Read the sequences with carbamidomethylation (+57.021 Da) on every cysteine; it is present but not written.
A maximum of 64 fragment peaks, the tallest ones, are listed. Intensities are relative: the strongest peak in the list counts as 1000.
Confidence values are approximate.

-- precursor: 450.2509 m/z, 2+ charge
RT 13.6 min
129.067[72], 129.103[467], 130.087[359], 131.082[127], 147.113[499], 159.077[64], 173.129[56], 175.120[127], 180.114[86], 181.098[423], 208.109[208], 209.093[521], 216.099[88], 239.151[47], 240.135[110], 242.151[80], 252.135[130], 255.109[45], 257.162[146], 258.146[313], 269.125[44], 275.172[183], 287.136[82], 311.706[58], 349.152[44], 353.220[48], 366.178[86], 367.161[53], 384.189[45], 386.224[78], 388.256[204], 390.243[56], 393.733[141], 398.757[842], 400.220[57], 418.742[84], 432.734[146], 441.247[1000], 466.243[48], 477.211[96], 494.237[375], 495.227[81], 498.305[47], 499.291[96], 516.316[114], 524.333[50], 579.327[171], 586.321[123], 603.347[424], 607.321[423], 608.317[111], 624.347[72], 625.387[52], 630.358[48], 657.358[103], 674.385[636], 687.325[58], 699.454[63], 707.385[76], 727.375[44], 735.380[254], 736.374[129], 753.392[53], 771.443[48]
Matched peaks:
y1 147.113
y2 275.172
y3 388.256
y4 516.316
y5 603.347
y6 674.385
y7 771.443
y7(2+) 386.224
b4 384.189
b7 753.392
y1-H2O 129.103
y1-NH3 130.087
y2-H2O 257.162
y2-NH3 258.146
y4-H2O 498.305
y4-NH3 499.291
y5-NH3 586.321
y6-NH3 657.358
b2-H2O 208.109
b2-NH3 209.093
b4-H2O 366.178
b4-NH3 367.161
b5-H2O 494.237
b5-NH3 495.227
b6-H2O 607.321
b7-H2O 735.380
precursor-H2O(2+) 441.247
internal AS-CO 131.082
internal AS 159.077
internal SQ 216.099
internal QL 242.151
internal ASQ-H2O 269.125
internal ASQ 287.136
internal ASQL 400.220
Best match: QPASQLQK
Confidence in the match: 0.99
PTMs: none
Elemental formula: C38H66N12O13
Share of listed intensity explained: 68%
Cleavages seen: 7 of 7
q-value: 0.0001
Protein match: MICOS complex subunit MIC60 (IMMT, Q16891)

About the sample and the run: The origin of the sample is Homo sapiens. Experimental condition: material: stress granule immunoprecipitate; genotype: FUS wild type; treatment: anti-GFP pull-down (GFP-G3BP1); stress: sodium arsenite 0.5 mM. The sample was digested using trypsin. The instrument in this experiment was Orbitrap Exploris 480; ions were fragmented by HCD.